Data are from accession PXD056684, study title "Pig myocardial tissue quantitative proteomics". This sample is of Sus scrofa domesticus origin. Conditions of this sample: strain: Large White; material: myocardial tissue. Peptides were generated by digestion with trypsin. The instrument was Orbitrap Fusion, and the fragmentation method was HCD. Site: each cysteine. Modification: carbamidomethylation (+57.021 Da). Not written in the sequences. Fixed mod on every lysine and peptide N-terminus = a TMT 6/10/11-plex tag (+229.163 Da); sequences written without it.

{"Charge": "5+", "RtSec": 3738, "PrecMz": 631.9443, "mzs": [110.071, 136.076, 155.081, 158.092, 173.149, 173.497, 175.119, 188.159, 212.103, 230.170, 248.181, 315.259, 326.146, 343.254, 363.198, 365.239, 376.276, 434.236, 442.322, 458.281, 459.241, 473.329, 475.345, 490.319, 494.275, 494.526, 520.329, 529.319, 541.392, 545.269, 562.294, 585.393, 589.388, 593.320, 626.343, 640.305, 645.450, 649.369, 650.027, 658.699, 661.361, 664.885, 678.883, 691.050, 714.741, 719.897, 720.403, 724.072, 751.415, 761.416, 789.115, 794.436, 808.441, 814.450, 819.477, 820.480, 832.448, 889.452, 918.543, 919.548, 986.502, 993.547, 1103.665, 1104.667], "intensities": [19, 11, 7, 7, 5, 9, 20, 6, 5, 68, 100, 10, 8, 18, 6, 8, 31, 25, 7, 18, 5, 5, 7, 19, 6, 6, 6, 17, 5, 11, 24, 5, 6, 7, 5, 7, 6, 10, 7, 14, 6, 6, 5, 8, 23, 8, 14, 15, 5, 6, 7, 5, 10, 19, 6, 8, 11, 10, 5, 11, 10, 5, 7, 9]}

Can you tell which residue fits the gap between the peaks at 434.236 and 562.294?
A difference of 128.058 is observed; it matches glutamine (Q), residue mass 128.059.

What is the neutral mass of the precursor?
Using (m/z − 1.00728) × 5, the mass is 3154.685 Da.

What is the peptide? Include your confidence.
- LDAIGDHDRPPAKEPVPGGNVQATSR, probability 0.99

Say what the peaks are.
230.170 (cleaved tag), 434.236 (y4), 562.294 (y5), 175.119 (y1), 814.450 (b6), 110.071 (immonium H), 343.254 (b1), 458.281 (b2), 529.319 (b3), 724.072 (b16^3), 658.699 (b14^3), 832.448 (b20^3), 545.269 (y5-NH3), 986.502 (y10), 889.452 (y9), 315.259 (a1), 326.146 (PGGN internal), 691.050 (b15^3), 158.092 (y1-NH3), 363.198 (y3), 661.361 (y6), 794.436 (b19^3), 212.103 (PGG internal)
Likely co-fragmented peptide: IVVAEGSK, charge 2, m/z 630.90; its peaks: 376.276 (y1), 442.322 (b2), 520.329 (y3), 541.392 (b3), 649.369 (y4), 819.477 (y6), 918.543 (y7)